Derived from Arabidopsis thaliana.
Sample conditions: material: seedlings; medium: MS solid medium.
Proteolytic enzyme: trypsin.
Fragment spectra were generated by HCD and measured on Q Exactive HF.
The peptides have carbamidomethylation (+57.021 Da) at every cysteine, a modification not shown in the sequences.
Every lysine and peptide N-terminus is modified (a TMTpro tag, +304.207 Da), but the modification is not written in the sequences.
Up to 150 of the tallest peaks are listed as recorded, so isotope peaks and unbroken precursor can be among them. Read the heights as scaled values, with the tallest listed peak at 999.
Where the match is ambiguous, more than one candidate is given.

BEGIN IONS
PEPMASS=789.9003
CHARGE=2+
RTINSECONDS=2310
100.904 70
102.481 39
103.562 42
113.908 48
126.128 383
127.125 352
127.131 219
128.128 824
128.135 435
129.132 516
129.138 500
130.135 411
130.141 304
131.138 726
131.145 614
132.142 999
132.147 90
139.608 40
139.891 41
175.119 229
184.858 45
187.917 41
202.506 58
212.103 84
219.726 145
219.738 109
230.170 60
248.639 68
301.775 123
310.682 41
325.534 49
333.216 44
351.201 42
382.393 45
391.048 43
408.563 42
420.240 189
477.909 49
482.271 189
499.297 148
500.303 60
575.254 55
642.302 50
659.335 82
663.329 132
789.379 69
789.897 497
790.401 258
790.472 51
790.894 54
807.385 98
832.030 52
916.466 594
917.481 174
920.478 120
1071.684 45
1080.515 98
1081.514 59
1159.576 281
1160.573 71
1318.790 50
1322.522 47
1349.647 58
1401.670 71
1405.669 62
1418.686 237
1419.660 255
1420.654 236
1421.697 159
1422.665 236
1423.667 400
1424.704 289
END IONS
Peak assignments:
* 126.128 = tag reporter
* 127.125 = tag reporter
* 127.131 = tag reporter
* 128.128 = tag reporter
* 128.135 = tag reporter
* 129.132 = tag reporter
* 129.138 = tag reporter
* 130.135 = tag reporter
* 130.141 = tag reporter
* 131.138 = tag reporter
* 131.145 = tag reporter
* 132.142 = tag reporter
* 132.147 = tag reporter
* 175.119 = y1
* 420.240 = b1
* 482.271 = y4-NH3
* 499.297 = y4
* 500.303 = y4 iso1
* 642.302 = y5-NH3
* 659.335 = y5
* 663.329 = b3
* 789.897 = parent 2+
* 790.401 = parent 2+ iso1
* 807.385 = b5
* 916.466 = y8
* 920.478 = b6
* 1080.515 = b7
* 1081.514 = b7 iso1
* 1159.576 = y10
* 1160.573 = y10 iso1
Best candidate: DQDGSICPNIR (0.99)
Molecular formula: C58[13C]7H108N18[15N]2O23S | Theoretical neutral mass: 1577.7792 Da | Mass error: +4.3 ppm | Bonds covered: 6 of 10 | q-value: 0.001 | Measured neutral mass: 1577.786 Da | Residues the ladder does not order: Q2-D3, G4-S5, P8-I10